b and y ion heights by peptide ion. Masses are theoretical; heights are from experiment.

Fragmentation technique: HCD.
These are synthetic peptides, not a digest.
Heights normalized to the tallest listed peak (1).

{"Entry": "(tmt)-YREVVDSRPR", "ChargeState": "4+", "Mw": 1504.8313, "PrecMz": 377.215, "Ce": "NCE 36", "productMz": [136.589,175.119,214.640,258.156,272.172,275.171,315.670,339.692,389.226,393.234,414.738,438.761,479.259,496.274,678.377,777.446], "y": [0.010,0.220,0.020,1.000,0.330,0.060,0.020,0.110,0.060,0.050,0.020,0.050,0.010,0.230,0.010,0.020], "ann": ["y2²⁺","y1","y3²⁺","y4²⁺","y2","b2²⁺","y5²⁺","b3²⁺","b4²⁺","b1","y7²⁺","b5²⁺","y8²⁺","b6²⁺","b3","b4"]}

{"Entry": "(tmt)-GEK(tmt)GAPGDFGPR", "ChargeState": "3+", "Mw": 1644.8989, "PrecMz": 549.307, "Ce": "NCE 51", "productMz": [175.119,272.172,287.192,329.193,387.250,415.760,416.234,451.279,476.262,499.805,528.316,585.830,591.289,648.310,745.363,816.400,830.514,873.421], "y": [0.450,0.120,0.120,0.150,0.030,0.130,0.190,0.150,1.000,0.010,0.030,0.170,0.030,0.030,0.090,0.020,0.020,0.040], "ann": ["y1","y2","b1","y3","b3²⁺","b4²⁺","b2","b5²⁺","y4","b6²⁺","b7²⁺","b8²⁺","y5","y6","y7","y8","b4","y9"]}

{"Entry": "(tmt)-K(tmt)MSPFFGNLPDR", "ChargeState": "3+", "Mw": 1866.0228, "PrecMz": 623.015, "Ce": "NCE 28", "productMz": [175.119,294.218,359.738,387.199,403.254,525.315,531.772,598.849,614.326,627.359,671.347,684.381,740.923,805.501,818.416,846.963,965.484,1062.537,1149.569], "y": [0.890,0.140,0.270,0.150,1.000,0.470,0.110,0.370,0.090,0.250,0.210,0.650,0.630,0.080,0.140,0.760,0.050,0.250,0.050], "ann": ["y1","b1²⁺","b2²⁺","y3","b3²⁺","b5²⁺","y9²⁺","b6²⁺","y5","b7²⁺","y6","b8²⁺","b9²⁺","b3","y7","b11²⁺","y8","y9","y10"]}

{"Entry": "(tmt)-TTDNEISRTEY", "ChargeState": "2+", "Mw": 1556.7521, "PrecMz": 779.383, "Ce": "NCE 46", "productMz": [182.081,331.218,412.171,432.266,547.292,568.273,655.305,661.335,768.389,790.378,897.431,903.462,990.494,1011.474], "y": [0.100,0.270,0.020,0.150,1.000,0.050,0.070,0.640,0.080,0.650,0.030,0.050,0.030,0.140], "ann": ["y1","b1","y3","b2","b3","y4","y5","b4","y6","b5","y7","b6","b7","y8"]}

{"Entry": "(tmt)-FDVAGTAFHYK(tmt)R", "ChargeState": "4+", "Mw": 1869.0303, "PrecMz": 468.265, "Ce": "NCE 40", "productMz": [175.119,278.171,348.224,377.239,416.753,490.287,492.266,525.806,576.330,591.334,604.841,640.359,662.371,695.440,719.393,832.499], "y": [0.150,0.020,0.030,0.110,0.080,0.100,1.000,0.120,0.060,0.280,0.200,0.070,0.040,0.020,0.040,0.020], "ann": ["y1","y4³⁺","y3²⁺","b1","y4²⁺","y5²⁺","b2","y6²⁺","y7²⁺","b3","y8²⁺","y9²⁺","b4","y3","b5","y4"]}

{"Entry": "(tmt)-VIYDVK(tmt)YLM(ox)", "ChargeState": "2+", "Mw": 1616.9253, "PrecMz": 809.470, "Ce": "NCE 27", "productMz": [166.053,279.137,329.239,442.201,442.323,588.873,605.386,670.405,720.413,726.947,799.459,819.481,898.527,1013.554,1176.617,1289.701], "y": [0.020,0.020,0.350,0.030,0.240,0.210,0.080,0.300,0.410,1.000,0.070,0.070,0.230,0.060,0.100,0.160], "ann": ["y1","y2","b1","y3","b2","b6²⁺","b3","b7²⁺","b4","b8²⁺","y4","b5","y5","y6","y7","y8"]}

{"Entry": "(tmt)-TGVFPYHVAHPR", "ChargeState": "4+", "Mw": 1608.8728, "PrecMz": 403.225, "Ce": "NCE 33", "productMz": [175.119,205.119,272.172,326.175,331.218,358.701,388.239,409.231,440.233,480.268,487.308,488.759,562.293,579.336,634.376,716.395,879.458], "y": [0.080,0.010,0.240,0.070,0.110,0.520,0.840,0.110,0.130,0.500,1.000,0.160,0.040,0.420,0.060,0.180,0.050], "ann": ["y1","y3²⁺","y2","y8³⁺","b1","y6²⁺","b2","y3","y7²⁺","y4","b3","y8²⁺","y9²⁺","y5","b4","y6","y7"]}

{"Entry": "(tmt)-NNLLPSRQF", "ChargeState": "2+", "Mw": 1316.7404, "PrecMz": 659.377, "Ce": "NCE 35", "productMz": [166.086,294.145,344.213,458.256,512.809,537.278,571.340,576.838,634.331,684.424,747.415,860.499,868.509,974.542], "y": [0.073,0.049,0.268,0.488,0.415,0.024,0.805,0.122,0.439,1.000,0.171,0.098,0.049,0.098], "ann": ["y1","y2","b1","b2","b7²⁺","y4","b3","b8²⁺","y5","b4","y6","y7","b6","y8"]}

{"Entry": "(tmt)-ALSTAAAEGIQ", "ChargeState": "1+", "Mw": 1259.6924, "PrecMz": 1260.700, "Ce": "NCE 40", "productMz": [147.076,260.160,301.207,414.291,501.323,602.371,673.408,744.445,815.482,944.525,1001.547], "y": [0.070,0.020,1.000,0.560,0.530,0.510,0.500,0.310,0.090,0.040,0.020], "ann": ["y1","y2","b1","b2","b3","b4","b5","b6","b7","b8","b9"]}

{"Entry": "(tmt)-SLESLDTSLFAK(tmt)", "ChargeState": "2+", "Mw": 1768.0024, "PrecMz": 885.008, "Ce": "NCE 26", "productMz": [317.202,376.276,430.286,447.313,559.329,594.381,646.361,707.465,759.445,794.497,874.472,895.545,975.520,1010.572,1062.552,1123.656,1175.636,1210.688,1322.704,1339.731,1393.741,1452.815], "y": [0.390,0.810,0.410,0.640,0.850,0.540,0.270,0.220,0.370,0.260,1.000,0.850,0.160,0.310,0.120,0.100,0.170,0.290,0.180,0.130,0.150,0.090], "ann": ["b1","y1","b2","y2","b3","y3","b4","y4","b5","y5","b6","y6","b7","y7","b8","y8","b9","y9","b10","y10","b11","y11"]}

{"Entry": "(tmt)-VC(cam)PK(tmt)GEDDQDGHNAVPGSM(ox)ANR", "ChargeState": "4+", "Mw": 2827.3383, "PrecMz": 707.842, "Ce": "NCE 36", "productMz": [175.119,329.239,360.199,374.674,472.294,489.269,500.804,565.326,585.278,594.266,599.626,622.839,637.640,651.288,661.319,680.353,694.342,744.382,748.341,801.895,830.406,847.409,898.936,918.446,955.957,991.476,1032.489,1041.010], "y": [0.030,0.040,0.010,0.130,0.050,0.030,0.010,0.040,0.020,0.020,0.350,0.130,1.000,0.040,0.750,0.230,0.130,0.050,0.740,0.360,0.540,0.070,0.050,0.080,0.040,0.050,0.080,0.030], "ann": ["y1","b1","y3","y7²⁺","b4²⁺","b2","b5²⁺","b6²⁺","y11²⁺","y5","b12³⁺","b7²⁺","b13³⁺","y6","b14³⁺","b8²⁺","b15³⁺","b9²⁺","y7","b10²⁺","b11²⁺","y8","b12²⁺","y9","b13²⁺","b14²⁺","y10","b15²⁺"]}